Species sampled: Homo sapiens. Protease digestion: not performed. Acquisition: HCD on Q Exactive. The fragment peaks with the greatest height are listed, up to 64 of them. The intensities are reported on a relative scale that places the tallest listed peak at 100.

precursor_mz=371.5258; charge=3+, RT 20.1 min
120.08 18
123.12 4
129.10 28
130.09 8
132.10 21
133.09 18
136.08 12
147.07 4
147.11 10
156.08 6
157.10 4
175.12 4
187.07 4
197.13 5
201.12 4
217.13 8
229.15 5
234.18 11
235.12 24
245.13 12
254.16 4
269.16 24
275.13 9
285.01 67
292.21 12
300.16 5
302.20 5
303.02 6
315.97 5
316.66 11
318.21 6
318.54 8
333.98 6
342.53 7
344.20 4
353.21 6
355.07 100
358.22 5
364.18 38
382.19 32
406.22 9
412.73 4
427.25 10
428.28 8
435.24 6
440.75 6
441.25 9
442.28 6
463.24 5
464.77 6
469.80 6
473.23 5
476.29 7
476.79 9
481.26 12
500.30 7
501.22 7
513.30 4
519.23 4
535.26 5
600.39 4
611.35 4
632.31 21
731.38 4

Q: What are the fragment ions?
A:
120.08 → immonium F
132.10 → y1
235.12 → b2
269.16 → y2
316.66 → y5++
344.20 → internal PFV
364.18 → b3-H2O
382.19 → b3
406.22 → y3
441.25 → internal PFVP
463.24 → b4-H2O
481.26 → b4
501.22 → internal PEHH
535.26 → y4
632.31 → y5
731.38 → y6

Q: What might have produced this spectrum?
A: HPFVPEHHL 99%